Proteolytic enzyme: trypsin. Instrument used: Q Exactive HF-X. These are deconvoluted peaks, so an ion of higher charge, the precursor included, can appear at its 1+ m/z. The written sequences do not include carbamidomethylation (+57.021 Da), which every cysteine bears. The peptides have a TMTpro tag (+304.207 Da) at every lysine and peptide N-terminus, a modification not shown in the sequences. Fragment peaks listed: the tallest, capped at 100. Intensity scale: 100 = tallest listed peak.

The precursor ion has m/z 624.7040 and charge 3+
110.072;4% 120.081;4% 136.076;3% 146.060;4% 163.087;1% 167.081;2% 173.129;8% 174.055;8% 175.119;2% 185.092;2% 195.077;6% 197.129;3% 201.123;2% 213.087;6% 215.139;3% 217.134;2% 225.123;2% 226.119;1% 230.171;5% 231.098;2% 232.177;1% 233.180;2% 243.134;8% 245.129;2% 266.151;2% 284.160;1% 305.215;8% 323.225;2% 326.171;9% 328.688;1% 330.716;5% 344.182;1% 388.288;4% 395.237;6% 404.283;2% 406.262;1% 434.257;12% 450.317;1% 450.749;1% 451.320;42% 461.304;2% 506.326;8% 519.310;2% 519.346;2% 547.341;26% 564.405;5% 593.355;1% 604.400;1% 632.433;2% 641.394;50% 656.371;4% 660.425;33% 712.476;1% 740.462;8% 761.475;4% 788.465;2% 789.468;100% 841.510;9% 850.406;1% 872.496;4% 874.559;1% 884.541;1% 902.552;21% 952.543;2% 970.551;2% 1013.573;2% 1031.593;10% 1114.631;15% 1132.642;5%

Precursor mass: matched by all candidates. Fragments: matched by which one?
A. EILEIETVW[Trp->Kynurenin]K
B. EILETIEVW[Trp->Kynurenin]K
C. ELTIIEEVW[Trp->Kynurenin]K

EILEIETVW[Trp->Kynurenin]K, candidate A. Matched fragment ions of the b and y series: 12 for A, 8 for B and 8 for C.

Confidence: 90%
Fragment matches: int TV-CO (173.129); int TV (201.123); int ET-H2O (213.087); int LE-CO (215.139); int LE-H2O (225.123); int ET (231.098); int LE (243.134); whole tag (305.215); int IET-H2O (326.171); int IET (344.182); a1 (406.262); b1 (434.257); y1 (451.320); a2 (519.346); b2 (547.341); a3 (632.433); y2 (641.394); b3 (660.425); y3 (740.462); a4 (761.475); b4 (789.468); y4 (841.510); a5 (874.559); b5-H2O (884.541); b5 (902.552); y5-H2O (952.543); y5 (970.551); b6 (1031.593); b7-H2O (1114.631); b7 (1132.642)